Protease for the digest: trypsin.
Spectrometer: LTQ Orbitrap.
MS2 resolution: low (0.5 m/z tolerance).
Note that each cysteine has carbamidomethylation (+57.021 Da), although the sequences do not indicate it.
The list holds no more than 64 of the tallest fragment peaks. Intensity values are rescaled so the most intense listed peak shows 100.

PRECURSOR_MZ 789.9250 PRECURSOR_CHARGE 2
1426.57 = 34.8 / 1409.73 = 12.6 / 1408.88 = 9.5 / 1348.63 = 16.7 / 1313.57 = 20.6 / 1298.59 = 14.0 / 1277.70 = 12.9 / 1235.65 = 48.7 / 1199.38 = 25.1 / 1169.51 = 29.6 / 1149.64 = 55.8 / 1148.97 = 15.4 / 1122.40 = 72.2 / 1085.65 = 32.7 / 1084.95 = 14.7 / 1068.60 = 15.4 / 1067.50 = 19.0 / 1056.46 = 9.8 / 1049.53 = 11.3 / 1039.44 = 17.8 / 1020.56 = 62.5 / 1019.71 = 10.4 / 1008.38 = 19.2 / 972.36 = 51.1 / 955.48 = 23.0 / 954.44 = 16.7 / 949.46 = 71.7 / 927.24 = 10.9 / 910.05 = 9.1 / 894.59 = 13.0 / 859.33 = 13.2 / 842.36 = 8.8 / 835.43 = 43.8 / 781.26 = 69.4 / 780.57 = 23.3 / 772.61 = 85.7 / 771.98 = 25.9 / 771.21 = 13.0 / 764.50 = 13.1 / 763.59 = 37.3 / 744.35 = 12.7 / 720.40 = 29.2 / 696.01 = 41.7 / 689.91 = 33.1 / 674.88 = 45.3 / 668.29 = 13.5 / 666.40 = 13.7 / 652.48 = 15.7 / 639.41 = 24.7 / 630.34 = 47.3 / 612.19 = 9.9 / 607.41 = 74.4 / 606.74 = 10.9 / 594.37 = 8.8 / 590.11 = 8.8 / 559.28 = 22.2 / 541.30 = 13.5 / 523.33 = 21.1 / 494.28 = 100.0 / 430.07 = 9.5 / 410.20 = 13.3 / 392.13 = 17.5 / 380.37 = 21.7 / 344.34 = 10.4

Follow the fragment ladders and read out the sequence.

In neutral form, the 2+ precursor at m/z 789.9250 has a mass of 1577.835 Da.

For the y series, read from the C-terminus and start from water plus a proton (19.018):
y? 380.37: +361.35 = a gap of unknown composition
y? 494.28: +113.91 = N
y? 607.41: +113.13 = L/I
y? 720.40: +112.99 = L/I
y? 835.43: +115.03 = D
y? 949.46: +114.03 = N
y? 1020.56: +71.10 = A
y? 1149.64: +129.08 = E
y? 1277.70: +128.06 = K/Q
From the end of the y ladder to the whole peptide (MH+): 301.14 = perhaps D + W (order unknown)

Reading the b ions from the N-terminus, with a proton (1.007) as the start:
b? 430.07: +429.06 = a gap of unknown composition
b? 559.28: +129.21 = E
b? 630.34: +71.06 = A
b? 744.35: +114.01 = N
b? 859.33: +114.98 = D
b? 972.36: +113.03 = L/I
b? 1085.65: +113.29 = L/I
b? 1199.38: +113.73 = N
b? 1313.57: +114.19 = N
b? 1426.57: +113.00 = L/I
(MH+ - H2O) less the final b ion: 134.26 = a gap of unknown composition

Result: (301.14 Da)(K/Q)EANDLLNNL(134.26 Da), incomplete where a mass is shown. L = Leu or Ile.

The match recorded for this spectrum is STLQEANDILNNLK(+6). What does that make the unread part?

The gap of 301.14 is STL, calculated 301.164.
The gap of 134.26 is K(+6), calculated 134.115.
Total: 1577.836 Da calculated, 1577.835 Da from the precursor.

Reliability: 99%
Ion assignments:
y3	380.37
y4	494.28
y5	607.41
y6	720.40
y7	835.43
y8	949.46
y9	1020.56
y10	1149.64
y11	1277.70
y11^2	639.41
y12^2	696.01
b4	430.07
b5	559.28
b6	630.34
b7	744.35
b8	859.33
b9	972.36
b10	1085.65
b11	1199.38
b12	1313.57
b13	1426.57
b5-18	541.30
b6-18	612.19
b8-17	842.36
b9-18	954.44
b9-17	955.48
b10-18	1067.50
b13-17	1409.73
precursor-18^2	781.26
b10-18 iso1	1068.60